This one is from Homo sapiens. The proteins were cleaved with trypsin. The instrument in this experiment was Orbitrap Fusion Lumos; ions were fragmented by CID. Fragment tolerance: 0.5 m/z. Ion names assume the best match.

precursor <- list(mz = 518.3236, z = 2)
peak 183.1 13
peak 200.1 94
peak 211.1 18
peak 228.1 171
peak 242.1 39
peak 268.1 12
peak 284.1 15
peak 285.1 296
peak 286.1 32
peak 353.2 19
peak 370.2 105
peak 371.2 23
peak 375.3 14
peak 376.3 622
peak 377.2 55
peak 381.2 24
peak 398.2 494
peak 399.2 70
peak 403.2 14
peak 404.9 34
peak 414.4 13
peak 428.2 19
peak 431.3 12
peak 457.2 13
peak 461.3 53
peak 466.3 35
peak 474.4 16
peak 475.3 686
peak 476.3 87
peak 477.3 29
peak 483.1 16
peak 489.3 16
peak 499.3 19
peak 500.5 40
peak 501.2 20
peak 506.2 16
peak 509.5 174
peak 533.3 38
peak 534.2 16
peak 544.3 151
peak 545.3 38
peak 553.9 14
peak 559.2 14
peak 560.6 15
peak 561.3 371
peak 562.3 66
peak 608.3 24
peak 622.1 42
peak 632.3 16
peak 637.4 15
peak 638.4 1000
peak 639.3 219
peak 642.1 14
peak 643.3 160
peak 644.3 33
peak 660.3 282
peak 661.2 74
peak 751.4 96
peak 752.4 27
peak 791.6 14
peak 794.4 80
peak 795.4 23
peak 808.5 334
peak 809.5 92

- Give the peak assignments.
  - 200.1: a2
- 228.1: b2
- 285.1: b3
- 370.2: a4
- 376.3: y1
- 377.2: y1+i
- 381.2: b4-NH3
- 398.2: b4
- 399.2: b4+i
- 404.9: y5²⁺
- 461.3: y6²⁺
- 475.3: y2
- 476.3: y2+i
- 509.5: precursor-H2O²⁺
- 533.3: a5
- 544.3: b5-NH3
- 545.3: b5-NH3+i
- 561.3: b5
- 562.3: b5+i
- 638.4: y3
- 639.3: y3+i
- 643.3: b6-NH3
- 644.3: b6-NH3+i
- 660.3: b6
- 661.2: b6+i
- 751.4: y4
- 752.4: y4+i
- 808.5: y5
- 809.5: y5+i

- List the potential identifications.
  NLGLYVK[+229.1629]
Certainty: almost certain, 99%

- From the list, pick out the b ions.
  b2, b3, b4, b5 and b6.

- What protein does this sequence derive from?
  Neutral alpha-glucosidase AB (GANAB, Q14697), residues 485 to 491.

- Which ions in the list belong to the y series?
  y1, y2, y3, y4, y5 and y6.

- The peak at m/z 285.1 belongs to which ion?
  m/z: 285.1 | Ion: b3 | Description: the first 3 residues (NLG), charge 1+